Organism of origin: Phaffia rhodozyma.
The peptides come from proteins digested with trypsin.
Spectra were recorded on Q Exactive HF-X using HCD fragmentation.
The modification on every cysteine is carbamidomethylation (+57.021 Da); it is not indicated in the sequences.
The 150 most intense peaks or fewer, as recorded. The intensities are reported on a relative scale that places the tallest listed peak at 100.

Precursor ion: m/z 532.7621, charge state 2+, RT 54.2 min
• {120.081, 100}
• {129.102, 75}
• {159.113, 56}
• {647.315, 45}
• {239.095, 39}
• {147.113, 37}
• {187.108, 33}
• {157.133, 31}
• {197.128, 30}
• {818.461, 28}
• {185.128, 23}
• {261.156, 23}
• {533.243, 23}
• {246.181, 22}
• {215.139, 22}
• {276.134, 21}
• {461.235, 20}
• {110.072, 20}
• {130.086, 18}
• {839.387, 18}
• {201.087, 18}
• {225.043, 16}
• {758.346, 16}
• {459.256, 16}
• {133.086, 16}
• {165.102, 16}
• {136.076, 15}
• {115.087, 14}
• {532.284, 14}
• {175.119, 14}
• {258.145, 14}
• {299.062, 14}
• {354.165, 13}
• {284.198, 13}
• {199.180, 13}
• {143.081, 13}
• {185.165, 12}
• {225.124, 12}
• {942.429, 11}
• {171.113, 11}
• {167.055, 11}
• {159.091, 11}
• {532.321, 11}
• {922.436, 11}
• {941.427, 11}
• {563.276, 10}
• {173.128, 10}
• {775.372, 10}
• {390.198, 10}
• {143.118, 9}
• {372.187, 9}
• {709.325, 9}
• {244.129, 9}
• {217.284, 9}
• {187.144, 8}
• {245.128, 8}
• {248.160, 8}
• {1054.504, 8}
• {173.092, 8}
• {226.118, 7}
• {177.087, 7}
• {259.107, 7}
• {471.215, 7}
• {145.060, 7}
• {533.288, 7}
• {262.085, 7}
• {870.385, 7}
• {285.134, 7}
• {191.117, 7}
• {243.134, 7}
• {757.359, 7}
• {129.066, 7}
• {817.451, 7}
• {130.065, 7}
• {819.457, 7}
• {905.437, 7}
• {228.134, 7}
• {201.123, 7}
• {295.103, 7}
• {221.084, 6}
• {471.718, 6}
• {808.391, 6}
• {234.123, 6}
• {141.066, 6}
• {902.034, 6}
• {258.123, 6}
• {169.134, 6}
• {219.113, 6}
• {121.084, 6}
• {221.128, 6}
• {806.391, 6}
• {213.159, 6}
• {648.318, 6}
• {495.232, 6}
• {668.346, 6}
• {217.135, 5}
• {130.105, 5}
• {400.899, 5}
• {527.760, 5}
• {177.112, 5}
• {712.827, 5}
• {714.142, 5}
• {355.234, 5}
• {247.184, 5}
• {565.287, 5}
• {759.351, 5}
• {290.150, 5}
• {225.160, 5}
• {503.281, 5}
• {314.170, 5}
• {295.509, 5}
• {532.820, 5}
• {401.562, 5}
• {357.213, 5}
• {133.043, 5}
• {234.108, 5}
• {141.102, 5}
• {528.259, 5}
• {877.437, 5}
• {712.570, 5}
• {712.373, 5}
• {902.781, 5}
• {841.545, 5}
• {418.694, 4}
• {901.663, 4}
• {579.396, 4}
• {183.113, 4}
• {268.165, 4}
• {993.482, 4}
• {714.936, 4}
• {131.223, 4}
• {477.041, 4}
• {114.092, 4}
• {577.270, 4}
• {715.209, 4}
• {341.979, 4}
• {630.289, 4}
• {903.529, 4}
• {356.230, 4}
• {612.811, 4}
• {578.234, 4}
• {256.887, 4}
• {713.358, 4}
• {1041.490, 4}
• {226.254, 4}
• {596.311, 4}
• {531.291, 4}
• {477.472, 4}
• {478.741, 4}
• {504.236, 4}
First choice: AAFQWAENK
Match confidence: secure
Also possible: none
Mods: none; Monoisotopic mass: 1063.5087 Da; Intensity explained: 28%; Bonds covered: 8 of 8; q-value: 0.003; Protein: Cytochrome b-c1 complex subunit 8 (A0A0F7SN78); Cleavage: one end was not made by the enzyme; Stretches of unproven order: none
Assigned peaks: 115.087 (a2), 120.081 (immonium F), 121.084 (immonium F M+1), 129.102 (y1-H2O), 130.086 (y1-NH3), 130.105 (y1-H2O M+1), 143.081 (b2), 147.113 (y1), 159.091 (immonium W), 244.129 (y2-NH3), 261.156 (y2), 290.150 (b3), 372.187 (y3-H2O), 390.198 (y3), 461.235 (y4), 630.289 (y5-NH3), 647.315 (y5), 648.318 (y5 M+1), 757.359 (y6-H2O), 758.346 (y6-NH3), 759.351 (y6-NH3 M+1), 775.372 (y6), 922.436 (y7), 993.482 (y8)